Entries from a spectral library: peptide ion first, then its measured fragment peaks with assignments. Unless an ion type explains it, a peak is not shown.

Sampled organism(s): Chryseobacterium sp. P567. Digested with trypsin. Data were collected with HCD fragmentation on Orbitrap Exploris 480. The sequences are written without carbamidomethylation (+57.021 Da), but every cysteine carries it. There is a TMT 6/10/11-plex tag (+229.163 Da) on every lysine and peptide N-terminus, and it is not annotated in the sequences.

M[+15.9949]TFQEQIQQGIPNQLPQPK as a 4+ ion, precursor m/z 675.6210
120.0806/19 "Imm-F"
230.1701/32 "cleaved tag"
340.1616/38 "int PNQ"
349.7229/10 "y4++"
376.2759/34 "y1"
427.2310/5 "int IQQG"
453.2469/9 "int IPNQ"
473.3284/100 "y2"
478.2535/6 "b2"
561.3235/5 "b3-CH4SO"
584.3634/5 "y3-NH3"
601.3876/4 "y3"
625.3210/17 "b3"
698.4391/67 "y4"
753.3773/17 "b4"
818.4229/5 "b5-CH4SO"
882.4212/10 "b5"
946.4808/7 "b6-CH4SO"
1010.4801/19 "b6"
1059.5643/4 "b7-CH4SO"
1123.5681/11 "b7"
1150.6781/4 "y8"
How sure: high, 99%